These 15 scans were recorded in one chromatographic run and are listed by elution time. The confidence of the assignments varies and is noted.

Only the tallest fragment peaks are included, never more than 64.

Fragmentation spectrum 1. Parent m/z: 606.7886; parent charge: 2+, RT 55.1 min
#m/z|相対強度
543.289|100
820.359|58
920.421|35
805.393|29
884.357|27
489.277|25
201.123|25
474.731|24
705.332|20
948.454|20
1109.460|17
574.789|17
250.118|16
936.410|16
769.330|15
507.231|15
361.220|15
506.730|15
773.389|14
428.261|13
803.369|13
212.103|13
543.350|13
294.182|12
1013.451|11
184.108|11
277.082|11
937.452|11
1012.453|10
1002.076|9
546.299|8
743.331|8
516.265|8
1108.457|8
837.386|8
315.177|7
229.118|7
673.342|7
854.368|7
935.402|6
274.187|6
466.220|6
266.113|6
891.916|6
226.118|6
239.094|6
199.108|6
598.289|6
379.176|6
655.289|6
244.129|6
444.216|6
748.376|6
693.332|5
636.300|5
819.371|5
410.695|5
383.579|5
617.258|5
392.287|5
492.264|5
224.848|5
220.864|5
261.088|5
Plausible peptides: {"SLKDNFEGM(ox)R": "90%"}
Peak identities: y3 +GM(ox)R at 379.18; y5 +FE at 655.29; y6 +N at 769.33; y7 +D at 884.36; y8 +K at 1012.45; y8++ at 506.73; b2 +SL at 201.12; y3-CH4SO at 315.18; y6-CH4SO at 705.33; y7-CH4SO at 820.36; y8-CH4SO at 948.45; y8-CH4SO++ at 474.73; precursor-CH4SO++ at 574.79; y8++ isotope at 507.23; y8 isotope at 1013.45

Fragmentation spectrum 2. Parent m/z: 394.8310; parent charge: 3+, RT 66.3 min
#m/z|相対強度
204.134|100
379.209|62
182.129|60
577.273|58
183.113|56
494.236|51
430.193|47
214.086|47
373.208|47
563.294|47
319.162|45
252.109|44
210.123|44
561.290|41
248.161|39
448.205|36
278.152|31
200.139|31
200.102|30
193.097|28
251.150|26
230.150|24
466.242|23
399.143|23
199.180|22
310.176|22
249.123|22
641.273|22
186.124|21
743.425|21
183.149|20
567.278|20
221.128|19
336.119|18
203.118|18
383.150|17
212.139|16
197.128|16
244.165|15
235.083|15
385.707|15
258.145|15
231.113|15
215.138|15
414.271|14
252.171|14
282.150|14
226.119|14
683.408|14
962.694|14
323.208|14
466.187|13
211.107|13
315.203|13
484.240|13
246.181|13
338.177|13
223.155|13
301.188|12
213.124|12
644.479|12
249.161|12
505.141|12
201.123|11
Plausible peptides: {"NHMM(ox)M(ox)IDMK": "40%", "NHM(ox)MM(ox)IDMK": "25%", "NHM(ox)M(ox)MIDMK": "20%"}
Too few site-determining ions to place the modification firmly.
Peak identities for the first candidate: y2 +MK at 278.15; y7++ at 466.19; b2 +NH at 252.11; b3 +M at 383.15; b2-NH3 at 235.08

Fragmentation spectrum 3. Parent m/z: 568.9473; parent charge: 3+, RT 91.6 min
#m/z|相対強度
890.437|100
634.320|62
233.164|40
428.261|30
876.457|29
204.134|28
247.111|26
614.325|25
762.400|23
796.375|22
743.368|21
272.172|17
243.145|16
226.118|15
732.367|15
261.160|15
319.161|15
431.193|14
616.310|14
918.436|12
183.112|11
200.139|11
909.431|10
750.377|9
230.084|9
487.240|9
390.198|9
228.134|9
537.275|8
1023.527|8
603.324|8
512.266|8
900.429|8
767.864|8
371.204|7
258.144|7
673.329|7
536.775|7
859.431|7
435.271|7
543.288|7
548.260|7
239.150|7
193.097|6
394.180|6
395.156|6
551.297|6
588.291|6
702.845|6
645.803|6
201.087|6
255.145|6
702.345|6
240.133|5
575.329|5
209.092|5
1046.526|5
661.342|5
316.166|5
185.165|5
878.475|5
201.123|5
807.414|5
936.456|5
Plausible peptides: {"IGMLDEKGEFVDSHK": "90%"}
Peak identities: y3 +SHK at 371.20; y6 +FVD at 732.37; y8 +GE at 918.44; y9 +K at 1046.53; y10++ +E at 588.29; y11++ +D at 645.80; y12++ +L at 702.35; y13++ +M at 767.86; y14++ +G at 796.38; b9++ at 487.24; y8-H2O at 900.43; y12++ isotope at 702.85
Likely interfering peptide: VM(ox)FEADGVPR [z=2] - b2 at 247.11; y2 at 272.17; b3 at 394.18; y4 at 428.26; y5 at 543.29; y6 at 614.33; y7 at 743.37; y8 at 890.44

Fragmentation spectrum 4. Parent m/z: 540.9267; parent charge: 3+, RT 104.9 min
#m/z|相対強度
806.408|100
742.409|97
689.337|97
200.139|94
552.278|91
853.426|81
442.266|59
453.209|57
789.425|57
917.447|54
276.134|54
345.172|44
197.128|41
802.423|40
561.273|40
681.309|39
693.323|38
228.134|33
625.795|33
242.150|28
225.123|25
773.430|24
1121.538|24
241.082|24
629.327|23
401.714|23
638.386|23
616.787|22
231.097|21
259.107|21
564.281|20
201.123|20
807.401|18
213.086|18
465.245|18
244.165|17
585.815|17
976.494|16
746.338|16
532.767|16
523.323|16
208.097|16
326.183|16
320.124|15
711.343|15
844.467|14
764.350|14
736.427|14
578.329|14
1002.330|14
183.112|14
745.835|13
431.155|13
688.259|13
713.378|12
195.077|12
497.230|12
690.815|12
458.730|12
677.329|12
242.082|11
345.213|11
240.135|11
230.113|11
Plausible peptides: {"LQEEGFDIHVYDR": "99%"}
Peak identities: y3 +YDR at 453.21; y4 +V at 552.28; y5 +H at 689.34; y5++ at 345.17; y6 +I at 802.42; y6++ at 401.71; y7 +D at 917.45; y8++ +F at 532.77; y9 +G at 1121.54; y9++ at 561.27; y10++ +E at 625.80; b2 +LQ at 242.15; y10-H2O++ at 616.79; y11-H2O++ at 681.31; y12-NH3++ at 745.84; b2-NH3 at 225.12; int. GFD at 320.12; int. DIHV at 465.25; y12-NH3++ isotope at 746.34

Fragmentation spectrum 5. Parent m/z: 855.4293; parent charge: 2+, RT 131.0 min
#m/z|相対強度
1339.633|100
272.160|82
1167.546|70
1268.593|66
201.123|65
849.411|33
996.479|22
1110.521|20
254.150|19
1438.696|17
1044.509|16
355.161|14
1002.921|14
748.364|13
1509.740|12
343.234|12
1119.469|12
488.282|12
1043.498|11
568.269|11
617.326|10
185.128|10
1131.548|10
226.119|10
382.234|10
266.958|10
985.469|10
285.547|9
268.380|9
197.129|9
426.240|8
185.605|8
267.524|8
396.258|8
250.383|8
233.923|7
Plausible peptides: {"SIAVATGNFTMEELAR": "99%"}
Peak identities: y4 at 488.28; y5 +E at 617.33; y6 +M at 748.36; y7 +T at 849.41; y8 +F at 996.48; y9 +N at 1110.52; y10 +G at 1167.55; y11 +T at 1268.59; y12 +A at 1339.63; y13 +V at 1438.70; y14 +A at 1509.74; b2 +SI at 201.12; b3 +A at 272.16; b3-H2O at 254.15; int. IA at 185.13

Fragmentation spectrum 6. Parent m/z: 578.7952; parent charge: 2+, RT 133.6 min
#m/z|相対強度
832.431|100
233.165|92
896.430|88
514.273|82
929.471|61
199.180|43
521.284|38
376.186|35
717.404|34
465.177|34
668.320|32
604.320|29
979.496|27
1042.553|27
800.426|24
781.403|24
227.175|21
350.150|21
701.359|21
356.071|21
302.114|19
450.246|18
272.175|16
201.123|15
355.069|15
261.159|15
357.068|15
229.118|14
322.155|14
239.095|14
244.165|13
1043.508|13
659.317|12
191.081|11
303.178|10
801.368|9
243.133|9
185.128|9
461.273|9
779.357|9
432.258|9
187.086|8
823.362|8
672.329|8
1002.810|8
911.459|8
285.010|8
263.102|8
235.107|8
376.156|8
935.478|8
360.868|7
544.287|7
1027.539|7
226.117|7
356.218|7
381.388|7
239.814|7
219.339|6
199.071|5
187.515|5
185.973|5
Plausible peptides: {"LFDLM(ox)AFQR": "99%"}
Peak identities: y2 +QR at 303.18; y3 +F at 450.25; y4 +A at 521.28; y5 +M(ox) at 668.32; y6 +L at 781.40; y7 +D at 896.43; y8 +F at 1043.51; b2 +LF at 261.16; b3 +D at 376.19; y5-CH4SO at 604.32; y6-CH4SO at 717.40; y7-CH4SO at 832.43; y8-CH4SO at 979.50; a2 at 233.17; int. DLM(ox) at 376.16

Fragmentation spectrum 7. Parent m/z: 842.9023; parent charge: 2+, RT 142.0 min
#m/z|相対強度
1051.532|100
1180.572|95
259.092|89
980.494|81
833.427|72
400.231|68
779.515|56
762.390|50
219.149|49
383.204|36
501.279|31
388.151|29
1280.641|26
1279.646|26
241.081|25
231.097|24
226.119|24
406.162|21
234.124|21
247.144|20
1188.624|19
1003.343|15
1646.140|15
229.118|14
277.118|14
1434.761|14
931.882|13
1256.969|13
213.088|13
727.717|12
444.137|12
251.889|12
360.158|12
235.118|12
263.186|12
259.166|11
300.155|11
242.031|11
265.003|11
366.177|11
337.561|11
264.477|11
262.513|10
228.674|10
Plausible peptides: {"EEFVEAFANFTPQR": "99%"}
Peak identities: y3 +PQR at 400.23; y4 +T at 501.28; y6 +NF at 762.39; y7 +A at 833.43; y8 +F at 980.49; y9 +A at 1051.53; y10 +E at 1180.57; y11 +V at 1279.65; b2 +EE at 259.09; b3 +F at 406.16; y3-NH3 at 383.20; b2-H2O at 241.08; b3-H2O at 388.15; a2 at 231.10; int. FV-CO at 219.15; int. PQ at 226.12; int. VE at 229.12; int. FV at 247.14; int. EF at 277.12; int. VEA at 300.16; y11 isotope at 1280.64

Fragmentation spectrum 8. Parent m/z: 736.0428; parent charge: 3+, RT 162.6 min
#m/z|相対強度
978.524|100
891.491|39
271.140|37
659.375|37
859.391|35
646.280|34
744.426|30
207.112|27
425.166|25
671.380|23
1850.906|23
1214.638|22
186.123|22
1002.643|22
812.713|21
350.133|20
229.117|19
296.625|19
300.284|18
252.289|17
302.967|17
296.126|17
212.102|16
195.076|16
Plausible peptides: {"NPETFGVNVGNVSFDLAQAVK": "90%"}
Peak identities: y7 at 744.43; y8 +F at 891.49; y9 +S at 978.52; b2 +NP at 212.10; b6 at 646.28; b8 +VN at 859.39; b2-NH3 at 195.08; b4-NH3 at 425.17; int. DL at 229.12; int. GVN at 271.14; int. SFD at 350.13

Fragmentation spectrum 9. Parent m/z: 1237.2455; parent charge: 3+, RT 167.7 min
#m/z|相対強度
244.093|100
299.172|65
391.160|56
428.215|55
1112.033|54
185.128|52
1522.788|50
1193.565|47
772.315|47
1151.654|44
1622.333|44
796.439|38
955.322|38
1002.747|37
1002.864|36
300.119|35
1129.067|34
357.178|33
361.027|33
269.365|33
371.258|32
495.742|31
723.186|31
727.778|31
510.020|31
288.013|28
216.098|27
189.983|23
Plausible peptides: {"AINEFETYLDQYPSDDSAQAANDLELYKNLMK": "90%"}
Peak identities: y6 at 796.44; y9 +LEL at 1151.65; y13 at 1522.79; y20++ at 1112.03; y21++ +Y at 1193.57; b2 +AI at 185.13; b3 +N at 299.17; b4 +E at 428.22; int. PSD at 300.12; int. INE at 357.18; int. NEF at 391.16

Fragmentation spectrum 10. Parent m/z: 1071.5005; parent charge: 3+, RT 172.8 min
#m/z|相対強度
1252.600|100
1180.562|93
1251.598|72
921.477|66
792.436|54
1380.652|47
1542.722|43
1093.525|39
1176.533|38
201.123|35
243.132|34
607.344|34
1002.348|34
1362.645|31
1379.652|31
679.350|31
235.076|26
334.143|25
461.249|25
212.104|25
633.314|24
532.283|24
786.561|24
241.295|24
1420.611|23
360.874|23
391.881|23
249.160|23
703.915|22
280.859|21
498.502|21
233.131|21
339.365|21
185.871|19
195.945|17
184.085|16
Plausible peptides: {"M(ox)LYDNAQLAASYLEAYQASGDELFANTAR": "90%"}
Peak identities: y4 at 461.25; y5 +A at 532.28; y6 +F at 679.35; y7 +L at 792.44; y8 +E at 921.48; y10 +GD at 1093.53; y11 +S at 1180.56; y12 +A at 1251.60; y13 +Q at 1379.65; y14 +Y at 1542.72; b11-H2O at 1176.53; a2 at 233.13; int. LE at 243.13; y12 isotope at 1252.60; y13 isotope at 1380.65

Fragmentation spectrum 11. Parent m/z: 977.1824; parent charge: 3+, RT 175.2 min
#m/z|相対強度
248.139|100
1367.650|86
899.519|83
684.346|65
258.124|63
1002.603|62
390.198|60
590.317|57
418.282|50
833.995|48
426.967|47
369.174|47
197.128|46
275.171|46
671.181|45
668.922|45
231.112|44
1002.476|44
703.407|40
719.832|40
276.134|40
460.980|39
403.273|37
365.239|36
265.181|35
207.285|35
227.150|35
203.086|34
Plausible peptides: {"QFIGNIERPDVDFIEGLSPVISIDQK": "60%"}
Peak identities: y2 +QK at 275.17; y3 +D at 390.20; y5 +SI at 590.32; y8 +PVI at 899.52; b2 +QF at 276.13; b2-H2O at 258.12; b12-NH3 at 1367.65; a2 at 248.14; int. PV at 197.13

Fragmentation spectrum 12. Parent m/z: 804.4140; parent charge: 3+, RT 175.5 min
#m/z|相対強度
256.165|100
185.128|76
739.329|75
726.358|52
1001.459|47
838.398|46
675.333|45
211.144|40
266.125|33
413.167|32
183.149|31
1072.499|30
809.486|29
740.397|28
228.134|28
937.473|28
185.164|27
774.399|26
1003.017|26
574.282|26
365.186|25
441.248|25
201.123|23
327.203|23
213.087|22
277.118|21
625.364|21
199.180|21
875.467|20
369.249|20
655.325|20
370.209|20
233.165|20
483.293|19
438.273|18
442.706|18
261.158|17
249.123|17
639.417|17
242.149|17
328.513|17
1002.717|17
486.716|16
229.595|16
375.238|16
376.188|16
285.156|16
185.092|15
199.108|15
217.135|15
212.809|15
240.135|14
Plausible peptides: {"ALAIAGGIAAIMTGQAYVTSADM(ox)AK": "90%"}
Peak identities: y3 +M(ox)AK at 365.19; y7 at 739.33; y8 +V at 838.40; y9 +Y at 1001.46; y10 +A at 1072.50; b2 +AL at 185.13; b3 +A at 256.17; b4 +I at 369.25; b10 at 809.49; y2-NH3 at 201.12; y6-CH4SO at 574.28; y7-CH4SO at 675.33; y8-CH4SO at 774.40; int. GGI at 228.13; int. IAG at 242.15

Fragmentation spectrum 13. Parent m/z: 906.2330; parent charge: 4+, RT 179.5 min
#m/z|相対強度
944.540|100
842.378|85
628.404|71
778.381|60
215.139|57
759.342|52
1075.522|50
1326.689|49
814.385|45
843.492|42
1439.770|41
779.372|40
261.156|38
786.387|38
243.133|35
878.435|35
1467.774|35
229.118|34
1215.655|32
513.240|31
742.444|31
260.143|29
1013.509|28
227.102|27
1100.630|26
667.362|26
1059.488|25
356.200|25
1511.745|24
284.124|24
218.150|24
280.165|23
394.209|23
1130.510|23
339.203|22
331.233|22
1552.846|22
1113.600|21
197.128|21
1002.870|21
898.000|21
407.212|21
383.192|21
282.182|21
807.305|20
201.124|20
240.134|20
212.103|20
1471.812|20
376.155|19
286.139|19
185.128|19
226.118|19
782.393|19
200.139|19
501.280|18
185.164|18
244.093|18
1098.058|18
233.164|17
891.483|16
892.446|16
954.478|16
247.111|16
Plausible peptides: {"MKFFIDTASLDEIKAANELGVLDGVTTNPSLIAK": "90%"}
Peak identities: y2 +AK at 218.15; y3 +I at 331.23; y6 +PSL at 628.40; y7 +N at 742.44; y8 +T at 843.49; y9 +T at 944.54; y11 +GV at 1100.63; y12 +D at 1215.66; b2 +MK at 260.14; b3 +F at 407.21; b5 +FI at 667.36; b6 +D at 782.39; b8 +TA at 954.48; b13 at 1511.75; b20++ at 1098.06; y2-H2O at 200.14; y2-NH3 at 201.12; int. LDG at 286.14

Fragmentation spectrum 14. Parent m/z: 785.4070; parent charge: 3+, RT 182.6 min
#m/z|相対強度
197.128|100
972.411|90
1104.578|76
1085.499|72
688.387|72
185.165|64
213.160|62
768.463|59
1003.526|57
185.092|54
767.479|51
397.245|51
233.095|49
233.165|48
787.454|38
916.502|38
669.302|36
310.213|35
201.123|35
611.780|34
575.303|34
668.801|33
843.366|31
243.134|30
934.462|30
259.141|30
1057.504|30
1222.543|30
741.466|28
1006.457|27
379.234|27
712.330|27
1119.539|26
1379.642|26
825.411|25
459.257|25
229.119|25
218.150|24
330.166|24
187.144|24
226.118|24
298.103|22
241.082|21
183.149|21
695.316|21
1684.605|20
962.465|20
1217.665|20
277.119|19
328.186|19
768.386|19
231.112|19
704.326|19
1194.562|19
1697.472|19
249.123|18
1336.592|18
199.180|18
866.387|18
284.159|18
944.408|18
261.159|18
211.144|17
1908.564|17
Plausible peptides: {"LVVFDM(ox)DSTLITSEVIDELAK": "90%"}
Peak identities: y2 +AK at 218.15; y5 +DEL at 575.30; y6 +I at 688.39; y7 +V at 787.45; y8 +E at 916.50; y9 +S at 1003.53; y10 +T at 1104.58; y11 +I at 1217.67; b2 +LV at 213.16; y2-NH3 at 201.12; b9-H2O at 1006.46; b10-H2O at 1119.54; a2 at 185.17; int. VID at 328.19

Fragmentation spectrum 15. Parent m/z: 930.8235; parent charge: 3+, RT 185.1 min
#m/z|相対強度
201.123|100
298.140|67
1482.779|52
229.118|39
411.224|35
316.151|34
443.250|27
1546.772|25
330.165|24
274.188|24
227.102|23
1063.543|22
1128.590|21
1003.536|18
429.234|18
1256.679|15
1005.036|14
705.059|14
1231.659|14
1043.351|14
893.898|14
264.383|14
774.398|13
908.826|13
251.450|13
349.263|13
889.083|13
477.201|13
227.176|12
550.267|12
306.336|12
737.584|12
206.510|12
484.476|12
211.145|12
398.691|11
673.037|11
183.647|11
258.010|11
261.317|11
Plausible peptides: {"DISIIITDLIM(ox)PEKEGIETIM(ox)EVR": "90%"}
Peak identities: y2 +VR at 274.19; y4 +M(ox)E at 550.27; y9 at 1063.54; y13 at 1546.77; b2 +DI at 229.12; b3 +S at 316.15; b4 +I at 429.23; y10-CH4SO at 1128.59; y11-CH4SO at 1256.68; y13-CH4SO at 1482.78; b3-H2O at 298.14; b4-H2O at 411.22; b18-H2O++ at 1005.04; a2 at 201.12; int. PE at 227.10; int. II at 227.18; int. ITD at 330.17; int. IITD at 443.25

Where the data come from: The sample is from Chlorobaculum tepidum TLS. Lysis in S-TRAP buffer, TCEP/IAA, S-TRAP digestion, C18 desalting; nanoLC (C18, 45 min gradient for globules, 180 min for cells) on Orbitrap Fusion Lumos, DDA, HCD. The proteins were cleaved with trypsin. The fragmentation method was HCD.